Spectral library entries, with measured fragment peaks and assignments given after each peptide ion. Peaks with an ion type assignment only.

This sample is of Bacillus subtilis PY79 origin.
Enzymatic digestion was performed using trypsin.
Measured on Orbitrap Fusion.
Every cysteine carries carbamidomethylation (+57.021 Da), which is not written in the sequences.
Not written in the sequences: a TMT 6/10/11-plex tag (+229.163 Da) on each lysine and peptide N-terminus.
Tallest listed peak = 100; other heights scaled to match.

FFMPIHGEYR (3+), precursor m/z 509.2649
104.053	9	immonium M
110.072	39	immonium H
120.081	8	immonium F
136.076	8	immonium Y
158.093	4	y1-NH3
175.119	10	y1
195.088	7	internal-HG
230.171	13	tag ion
306.121	5	internal-HGE-H2O
321.157	8	y2-NH3
324.131	6	internal-HGE
338.183	29	y2
349.245	6	a1
377.240	31	b1
467.227	4	y3
487.196	3	internal-HGEY
496.314	14	a2
507.221	3	y4-NH3
524.248	44	y4
524.309	91	b2
627.355	15	a3
644.281	7	y5-NH3
655.350	100	b3
661.307	78	y5
752.403	8	b4
774.391	11	y6
837.492	9	a5
865.487	12	b5
871.444	19	y7
Confidence: almost certain, 99%

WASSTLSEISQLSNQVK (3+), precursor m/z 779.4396
230.171	56	tag ion
243.110	12	internal-NQ
376.277	100	y1
475.346	43	y2
487.289	14	b2
603.405	16	y3
717.448	22	y4
744.391	42	b5-H2O
762.401	62	b5
787.455	13	y5-NH3
804.481	60	y5
857.475	23	b6-H2O
875.486	47	b6
917.564	19	y6
944.507	50	b7-H2O
962.517	45	b7
1063.563	16	a8
1073.549	37	b8-H2O
1091.559	90	b8
1132.656	13	y8
1204.645	15	b9
Confidence: highly likely, 90%

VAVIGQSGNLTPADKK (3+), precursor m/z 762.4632
230.171	45	tag ion
301.245	11	a1
329.240	20	b1
372.282	4	a2
376.277	9	y1
400.277	36	b2
471.350	6	a3
499.346	51	b3
612.430	37	b4
669.452	18	b5
733.535	51	y2
769.516	4	a6
797.510	16	b6
848.561	7	y3
884.541	10	b7
919.601	4	y4
941.558	5	b8
1016.652	100	y5
1055.609	19	b9
1117.701	17	y6
1168.689	8	b10
1269.746	4	b11
2285.384	40	precursor
Confidence: almost certain, 99%